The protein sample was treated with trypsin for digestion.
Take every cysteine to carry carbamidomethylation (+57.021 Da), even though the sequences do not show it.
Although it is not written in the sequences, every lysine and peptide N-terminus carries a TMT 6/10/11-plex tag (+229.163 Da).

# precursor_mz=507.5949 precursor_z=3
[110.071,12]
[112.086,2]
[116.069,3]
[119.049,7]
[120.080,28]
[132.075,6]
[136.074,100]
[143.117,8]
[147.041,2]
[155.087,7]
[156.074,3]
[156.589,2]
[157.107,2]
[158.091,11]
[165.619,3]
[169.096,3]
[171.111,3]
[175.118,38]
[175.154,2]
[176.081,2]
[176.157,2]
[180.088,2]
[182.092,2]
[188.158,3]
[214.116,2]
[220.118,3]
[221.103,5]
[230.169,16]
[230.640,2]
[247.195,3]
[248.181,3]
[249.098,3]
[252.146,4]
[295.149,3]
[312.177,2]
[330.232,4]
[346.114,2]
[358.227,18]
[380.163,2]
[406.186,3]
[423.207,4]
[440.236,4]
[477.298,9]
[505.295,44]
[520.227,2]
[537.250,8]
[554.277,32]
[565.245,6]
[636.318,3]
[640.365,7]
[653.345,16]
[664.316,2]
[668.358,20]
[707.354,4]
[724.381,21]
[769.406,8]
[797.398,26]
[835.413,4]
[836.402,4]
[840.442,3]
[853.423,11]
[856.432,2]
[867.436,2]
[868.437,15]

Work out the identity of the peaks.
175.12 -> y1, 312.18 -> y2, 440.24 -> y3, 554.28 -> y4, 653.35 -> y5, 724.38 -> y6, 853.42 -> y7, 358.23 -> b1, 505.30 -> b2, 668.36 -> b3, 797.40 -> b4, 868.44 -> b5, 157.11 -> y1-H2O, 158.09 -> y1-NH3, 295.15 -> y2-NH3, 423.21 -> y3-NH3, 537.25 -> y4-NH3, 636.32 -> y5-NH3, 707.35 -> y6-NH3, 835.41 -> y7-H2O, 836.40 -> y7-NH3, 330.23 -> a1, 477.30 -> a2, 640.37 -> a3, 769.41 -> a4, 840.44 -> a5, 143.12 -> int(AV-CO), 171.11 -> int(AV), 214.12 -> int(VN), 380.16 -> int(NQH), 110.07 -> imm. H, 112.09 -> imm. R-NH3, 120.08 -> imm. F, 136.07 -> imm. Y, 230.17 -> whole tag

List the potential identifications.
{"QFYEAVNQHR": "confident"}

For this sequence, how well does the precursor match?
Referenced to the computed m/z of 507.5984, the error is -7.0 ppm.

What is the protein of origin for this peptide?
CULLIN_2 domain-containing protein (HaLaN_13019, A0A699ZBG6, Haematococcus lacustris), residues 144 to 153.